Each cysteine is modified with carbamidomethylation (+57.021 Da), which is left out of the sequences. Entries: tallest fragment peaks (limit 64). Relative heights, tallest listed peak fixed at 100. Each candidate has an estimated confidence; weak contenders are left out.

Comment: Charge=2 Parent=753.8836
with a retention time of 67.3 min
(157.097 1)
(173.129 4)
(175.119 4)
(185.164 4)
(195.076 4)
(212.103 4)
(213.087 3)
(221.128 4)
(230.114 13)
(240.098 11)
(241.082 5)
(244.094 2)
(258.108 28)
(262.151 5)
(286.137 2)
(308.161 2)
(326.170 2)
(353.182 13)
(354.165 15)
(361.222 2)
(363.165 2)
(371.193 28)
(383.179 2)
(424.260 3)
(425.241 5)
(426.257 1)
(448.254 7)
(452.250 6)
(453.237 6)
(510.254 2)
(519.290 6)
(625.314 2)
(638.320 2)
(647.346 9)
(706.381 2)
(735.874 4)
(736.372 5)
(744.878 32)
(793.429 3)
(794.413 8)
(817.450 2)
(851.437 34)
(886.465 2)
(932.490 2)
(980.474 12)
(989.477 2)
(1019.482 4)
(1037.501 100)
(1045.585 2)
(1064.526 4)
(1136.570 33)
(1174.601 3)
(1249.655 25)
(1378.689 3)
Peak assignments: y_1 +R at 175.119, y_2 +S at 262.151, y_3 +V at 361.222, y_4 +S at 448.254, y_5 +A at 519.290, y_6 +Q at 647.346, y_7 +F at 794.413, y_8 +G at 851.437, y_9 +E at 980.474, y_10 +G at 1037.501, y_11 +V at 1136.570, y_12 +L at 1249.655, y_13 +E at 1378.689, b_2 +QE at 258.108, b_3 +L at 371.193, y_10-18 at 1019.482, b_2-18 at 240.098, b_2-17 at 241.082, b_3-18 at 353.182, b_3-17 at 354.165, b_4-18 at 452.250, b_4-17 at 453.237, b_5-17 at 510.254, b_6-18 at 638.320, a_2 at 230.114, precursor-18(2+) at 744.878, internal VG at 157.097, internal GEG at 244.094
Suggested sequence: QELVGEGFQASVSR (prob. 0.99)
Mods: none
Formula: C64H103N19O23
Calculated mass: 1505.7474 Da
Precursor error: +3.5 ppm
Matched intensity: 85%
Bonds covered: 13 of 13
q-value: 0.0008
Observed mass: 1505.753 Da

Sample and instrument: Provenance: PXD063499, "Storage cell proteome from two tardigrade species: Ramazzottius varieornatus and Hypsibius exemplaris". Species in the dataset: Ramazzottius varieornatus and Hypsibius exemplaris. The sample: material: storage cells; treatment: starved 48 h. The digestion used trypsin. Mass spectrometer: Orbitrap Exploris 480. Fragmentation method: HCD.